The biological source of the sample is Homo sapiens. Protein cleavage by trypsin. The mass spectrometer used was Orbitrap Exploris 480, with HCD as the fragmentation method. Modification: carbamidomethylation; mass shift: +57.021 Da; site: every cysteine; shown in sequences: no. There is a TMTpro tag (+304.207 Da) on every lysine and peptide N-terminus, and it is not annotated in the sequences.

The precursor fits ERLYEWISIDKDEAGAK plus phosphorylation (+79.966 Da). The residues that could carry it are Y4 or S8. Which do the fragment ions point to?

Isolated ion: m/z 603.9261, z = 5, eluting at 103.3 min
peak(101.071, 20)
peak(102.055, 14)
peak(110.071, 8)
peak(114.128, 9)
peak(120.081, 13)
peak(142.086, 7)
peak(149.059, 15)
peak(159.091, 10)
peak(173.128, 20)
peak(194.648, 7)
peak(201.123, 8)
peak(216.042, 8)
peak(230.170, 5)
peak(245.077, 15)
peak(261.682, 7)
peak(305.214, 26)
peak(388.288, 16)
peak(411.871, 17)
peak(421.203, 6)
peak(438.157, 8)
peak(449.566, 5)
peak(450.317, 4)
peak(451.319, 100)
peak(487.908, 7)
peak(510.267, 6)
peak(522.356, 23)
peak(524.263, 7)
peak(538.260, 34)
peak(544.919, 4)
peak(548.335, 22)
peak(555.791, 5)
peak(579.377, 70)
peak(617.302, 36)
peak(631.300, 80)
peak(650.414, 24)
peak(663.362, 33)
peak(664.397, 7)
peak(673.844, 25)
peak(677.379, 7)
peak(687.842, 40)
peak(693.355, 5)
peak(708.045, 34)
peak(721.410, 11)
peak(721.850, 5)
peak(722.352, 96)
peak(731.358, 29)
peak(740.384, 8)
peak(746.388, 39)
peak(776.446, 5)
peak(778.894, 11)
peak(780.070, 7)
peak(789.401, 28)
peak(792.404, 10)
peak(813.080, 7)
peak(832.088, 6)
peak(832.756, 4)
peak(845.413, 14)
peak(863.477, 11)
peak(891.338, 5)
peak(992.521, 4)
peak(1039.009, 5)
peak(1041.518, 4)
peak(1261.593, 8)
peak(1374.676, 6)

Y4 bears the modification, and the peptide is ERLY(+79.97)EWISIDKDEAGAK. Ion evidence (b5^2 at 538.260, b6^2 at 631.300 and b7^2 at 687.842) fits Y4, not S8.

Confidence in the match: high
Matched peaks: y1 at 451.319, y2 at 522.356, y2^2 at 261.682, y3 at 579.377, y4 at 650.414, y8^2 at 721.410, b5^2 at 538.260, b6 at 1261.593, b6^2 at 631.300, b7 at 1374.676, b7^2 at 687.842, b8^2 at 731.358, b10^2 at 845.413, b11^3 at 708.045, b12^3 at 746.388, b13^3 at 789.401, b14^3 at 813.080, b15^3 at 832.088, b8-H2O^2 at 722.352, b9-H2O^2 at 778.894, internal IS-CO at 173.128, internal IS at 201.123, internal DE at 245.077, internal DK at 548.335, internal DKD at 663.362, internal KDE at 677.379, internal IDKD at 776.446, internal DKDE at 792.404, imm(E) at 102.055, imm(W) at 159.091, imm(Y(ph)) at 216.042, intact tag at 305.214